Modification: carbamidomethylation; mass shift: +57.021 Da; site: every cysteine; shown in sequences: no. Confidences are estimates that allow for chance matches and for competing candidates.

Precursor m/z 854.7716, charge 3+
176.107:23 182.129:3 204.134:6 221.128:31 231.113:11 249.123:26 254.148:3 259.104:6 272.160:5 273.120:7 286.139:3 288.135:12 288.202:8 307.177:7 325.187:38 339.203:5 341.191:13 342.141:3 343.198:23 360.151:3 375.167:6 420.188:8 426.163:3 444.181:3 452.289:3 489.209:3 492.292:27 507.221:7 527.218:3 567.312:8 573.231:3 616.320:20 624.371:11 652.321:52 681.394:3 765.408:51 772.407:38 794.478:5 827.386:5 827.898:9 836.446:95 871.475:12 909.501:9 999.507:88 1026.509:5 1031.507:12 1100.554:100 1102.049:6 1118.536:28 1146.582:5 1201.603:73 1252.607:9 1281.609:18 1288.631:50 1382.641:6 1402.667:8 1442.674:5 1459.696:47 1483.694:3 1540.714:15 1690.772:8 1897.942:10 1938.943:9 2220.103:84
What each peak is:
2220.103,y_21
1201.603,y_23-NH3++
772.407,y_7
325.187,b_3-H2O
1118.536,y_10
343.198,b_3
616.320,y_5
1281.609,y_11
1540.714,y_14
341.191,y_3
1031.507,y_9
871.475,y_8
624.371,b_6
1938.943,y_18
909.501,b_9
567.312,int(PAIGID)
1102.049,y_21-NH3++
1382.641,y_12
204.134,y_2
272.160,b_2
794.478,b_8
339.203,int(PAIG)
1026.509,y_19++
254.148,b_2-H2O
1483.694,y_13
681.394,b_7
452.289,int(PAIGI)
286.139,int(GID)
Candidate sequences:
  (ac)-TKAPAIGIDLGTTYSCVGVFQHGK (0.98)
PTMs: acetylation on the N-terminus | Molecular formula: C114H180N30O35S | Monoisotopic mass: 2561.2948 Da | Precursor mass error: -0.7 ppm | Explained intensity: 38% | Bond coverage: 18 of 23 | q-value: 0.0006 | Taxon: Nematostella vectensis | Order not fixed by the main ion series: T1-K2, P4-A5, G18-V19, F20-Q21, G23-K24

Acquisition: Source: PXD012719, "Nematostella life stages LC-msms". The sample was taken from Nematostella vectensis. Cleaved with trypsin. The instrument used was Q Exactive. These are deconvoluted peaks, so an ion of higher charge, the precursor included, can appear at its 1+ m/z.